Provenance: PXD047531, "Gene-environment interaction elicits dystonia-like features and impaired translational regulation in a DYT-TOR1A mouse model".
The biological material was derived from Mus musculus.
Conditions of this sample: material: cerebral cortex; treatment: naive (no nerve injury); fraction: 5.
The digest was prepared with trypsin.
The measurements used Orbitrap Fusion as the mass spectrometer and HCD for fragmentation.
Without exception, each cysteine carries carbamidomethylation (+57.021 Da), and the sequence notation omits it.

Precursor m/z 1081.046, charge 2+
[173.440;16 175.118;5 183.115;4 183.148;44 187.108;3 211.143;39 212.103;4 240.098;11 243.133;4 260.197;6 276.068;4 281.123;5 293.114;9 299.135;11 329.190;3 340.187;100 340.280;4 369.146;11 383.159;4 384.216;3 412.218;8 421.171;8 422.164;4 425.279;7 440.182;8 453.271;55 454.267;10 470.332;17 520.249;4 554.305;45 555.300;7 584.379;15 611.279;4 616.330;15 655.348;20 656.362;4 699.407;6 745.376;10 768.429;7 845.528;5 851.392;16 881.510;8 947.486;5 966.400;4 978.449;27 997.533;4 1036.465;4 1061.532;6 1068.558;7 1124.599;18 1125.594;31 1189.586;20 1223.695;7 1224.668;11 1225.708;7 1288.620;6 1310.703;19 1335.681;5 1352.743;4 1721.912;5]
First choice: (pyro)-QQEAPSNLSVNELLTPQGPR (99%)
Calculated monoisotopic mass: 2160.0811 Da
Protein match: non-specific serine/threonine protein kinase (Araf, Q8CAD1)
Observed mass: 2160.077 Da
Order not fixed by the main ion series: Q1-Q2, P5-L8, N11-E12, P16-Q17, G18-P19
Matched peaks:
[173.440;16[unassigned] 175.118;5[y1] 183.115;4[unassigned] 183.148;44[unassigned] 187.108;3[unassigned] 211.143;39[unassigned] 212.103;4[a2] 240.098;11[b2] 243.133;4[unassigned] 260.197;6[unassigned] 276.068;4[unassigned] 281.123;5[internal PSN-H2O] 293.114;9[unassigned] 299.135;11[internal PSN] 329.190;3[y3] 340.187;100[unassigned] 340.280;4[unassigned] 369.146;11[b3] 383.159;4[unassigned] 384.216;3[unassigned] 412.218;8[internal PSNL] 421.171;8[unassigned] 422.164;4[b4-H2O] 425.279;7[unassigned] 440.182;8[b4] 453.271;55[unassigned] 454.267;10[unassigned] 470.332;17[unassigned] 520.249;4[unassigned] 554.305;45[y5] 555.300;7[unassigned] 584.379;15[unassigned] 611.279;4[unassigned] 616.330;15[unassigned] 655.348;20[y6] 656.362;4[unassigned] 699.407;6[unassigned] 745.376;10[unassigned] 768.429;7[y7] 845.528;5[unassigned] 851.392;16[b8] 881.510;8[y8] 947.486;5[unassigned] 966.400;4[unassigned] 978.449;27[unassigned] 997.533;4[unassigned] 1036.465;4[unassigned] 1061.532;6[unassigned] 1068.558;7[unassigned] 1124.599;18[y10] 1125.594;31[unassigned] 1189.586;20[unassigned] 1223.695;7[y11] 1224.668;11[unassigned] 1225.708;7[unassigned] 1288.620;6[unassigned] 1310.703;19[y12] 1335.681;5[unassigned] 1352.743;4[unassigned] 1721.912;5[y16]]